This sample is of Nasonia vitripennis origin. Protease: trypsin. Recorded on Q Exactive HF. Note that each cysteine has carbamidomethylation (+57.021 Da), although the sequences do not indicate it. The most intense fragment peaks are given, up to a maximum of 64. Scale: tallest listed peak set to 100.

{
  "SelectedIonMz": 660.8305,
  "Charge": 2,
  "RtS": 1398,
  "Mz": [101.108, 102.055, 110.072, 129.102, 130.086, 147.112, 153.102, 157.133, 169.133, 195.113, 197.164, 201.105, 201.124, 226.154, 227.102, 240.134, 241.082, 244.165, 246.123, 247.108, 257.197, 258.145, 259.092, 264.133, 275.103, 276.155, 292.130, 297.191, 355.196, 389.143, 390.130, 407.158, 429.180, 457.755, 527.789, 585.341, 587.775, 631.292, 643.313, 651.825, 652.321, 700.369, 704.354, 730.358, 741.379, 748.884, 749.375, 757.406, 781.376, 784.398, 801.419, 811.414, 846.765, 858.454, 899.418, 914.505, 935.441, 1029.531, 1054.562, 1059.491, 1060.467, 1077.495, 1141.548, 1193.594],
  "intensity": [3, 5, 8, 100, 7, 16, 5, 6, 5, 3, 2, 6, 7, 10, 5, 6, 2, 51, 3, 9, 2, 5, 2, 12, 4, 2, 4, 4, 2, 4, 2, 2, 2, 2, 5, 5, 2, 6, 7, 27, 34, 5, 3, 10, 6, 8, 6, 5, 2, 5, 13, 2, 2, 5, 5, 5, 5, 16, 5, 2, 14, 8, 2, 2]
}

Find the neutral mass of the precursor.
1319.646 Da [(m/z − 1.00728) × 2].

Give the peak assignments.
147.112 [y1 +K] | 244.165 [y2 +P] | 585.341 [y5 +RAN] | 700.369 [y6 +D] | 801.419 [y7 +T] | 914.505 [y8 +I] | 457.755 [y8(2+)] | 1029.531 [y9 +D] | 292.130 [b2 +QY] | 407.158 [b3 +D] | 1077.495 [b9] | 587.775 [b10(2+) +P] | 129.102 [y1-H2O] | 130.086 [y1-NH3] | 226.154 [y2-H2O] | 784.398 [y7-NH3] | 275.103 [b2-NH3] | 389.143 [b3-H2O] | 390.130 [b3-NH3] | 1059.491 [b9-H2O] | 1060.467 [b9-NH3] | 264.133 [a2] | 651.825 [precursor-H2O(2+)] | 652.321 [precursor-NH3(2+)] | 101.108 [imm(K)]

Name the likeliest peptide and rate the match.
QYDITDRANPK
How sure: confident

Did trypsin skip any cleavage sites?
Number missed: 1, directly after R7.

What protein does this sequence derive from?
Methanethiol oxidase (A0A7M7ISD1), residues 341 to 351; the same sequence is also encoded elsewhere (other genes: 6).